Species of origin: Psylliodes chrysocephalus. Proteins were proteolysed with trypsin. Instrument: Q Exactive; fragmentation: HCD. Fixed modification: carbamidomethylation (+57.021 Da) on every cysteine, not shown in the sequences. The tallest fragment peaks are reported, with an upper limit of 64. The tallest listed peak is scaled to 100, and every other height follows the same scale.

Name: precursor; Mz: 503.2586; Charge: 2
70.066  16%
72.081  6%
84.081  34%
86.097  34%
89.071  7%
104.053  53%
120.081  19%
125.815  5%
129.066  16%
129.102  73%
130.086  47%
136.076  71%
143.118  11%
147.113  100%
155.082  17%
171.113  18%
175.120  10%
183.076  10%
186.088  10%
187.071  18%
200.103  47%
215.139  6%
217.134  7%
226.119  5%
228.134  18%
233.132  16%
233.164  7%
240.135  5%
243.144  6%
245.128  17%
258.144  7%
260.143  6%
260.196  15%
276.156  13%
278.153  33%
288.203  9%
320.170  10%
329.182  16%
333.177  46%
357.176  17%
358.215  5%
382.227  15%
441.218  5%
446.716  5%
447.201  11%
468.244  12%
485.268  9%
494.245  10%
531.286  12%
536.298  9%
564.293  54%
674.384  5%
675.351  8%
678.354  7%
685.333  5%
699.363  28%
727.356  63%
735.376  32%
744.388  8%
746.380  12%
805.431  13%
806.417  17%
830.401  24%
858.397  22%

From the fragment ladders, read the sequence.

For precursor m/z 503.2586 and charge 2+: neutral mass 1004.503 Da.

y-ion series, C-terminus onward, starting at 19.018 (water plus a proton):
y1 175.120: +156.102 = R
y2 288.203: +113.083 = L/I
y4 531.286: +243.083 = a gap that may be D + Q, or E + N, or G + W (this step gives no order)
y5 678.354: +147.068 = F
y6 735.376: +57.022 = G
y7 806.417: +71.041 = A
What is left from the last y ion to MH+: 199.09 = a gap that may be A + Q (this step gives no order)

Stepping through the b ions from the N-terminus, beginning from a proton (1.007):
b 129.066: +128.059 = a gap that may be Q, or A + G (this step gives no order)
b 200.103: +71.037 = A

Putting the steps together: [gap 128.059]AAGF[gap 243.083]LR. This is not a full sequence. Leu and Ile weigh the same, so both are written L.

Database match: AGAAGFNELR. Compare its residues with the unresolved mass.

128.059 = AG (calculated 128.059)
243.083 = NE (calculated 243.086)
Its calculated mass is 1004.504 Da, and the precursor gives 1004.503.

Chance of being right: 0.98
Annotation: 175.120 is y1, 288.203 is y2, 531.286 is y4, 678.354 is y5, 735.376 is y6, 806.417 is y7, 129.066 is b2, 200.103 is b3, 494.245 is precursor-H2O^2, 86.097 is immonium L/I, 120.081 is immonium F